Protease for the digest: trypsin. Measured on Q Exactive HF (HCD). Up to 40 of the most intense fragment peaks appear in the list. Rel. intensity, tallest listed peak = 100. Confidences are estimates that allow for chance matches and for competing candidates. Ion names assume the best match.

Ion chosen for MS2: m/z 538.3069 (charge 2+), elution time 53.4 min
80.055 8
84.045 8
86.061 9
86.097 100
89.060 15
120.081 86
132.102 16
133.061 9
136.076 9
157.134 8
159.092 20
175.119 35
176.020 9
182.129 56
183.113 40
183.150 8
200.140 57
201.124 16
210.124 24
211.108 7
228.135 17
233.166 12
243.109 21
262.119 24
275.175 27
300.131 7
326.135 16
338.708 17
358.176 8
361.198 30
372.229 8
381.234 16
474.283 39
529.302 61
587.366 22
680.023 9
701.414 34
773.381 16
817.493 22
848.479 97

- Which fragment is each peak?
  86.097 L/I immonium, 848.479 y6+, 120.081 F immonium, 529.302 p-H2O++, 200.140 a2+, 474.283 y3+, 175.119 y1+, 701.414 y5+, 361.198 y2+, 210.124 b2-H2O+, 262.119 internal FN, 587.366 y4+, 159.092 W immonium, 228.135 b2+, 84.045 Q-NH3 immonium, 358.176 b3-NH3+, 211.108 b2-NH3+

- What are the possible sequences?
  1) QVFNILWR - 99%

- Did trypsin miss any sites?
  None present.

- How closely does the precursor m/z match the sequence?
  The theoretical value, m/z 538.3060, yields a relative error of +1.7 ppm.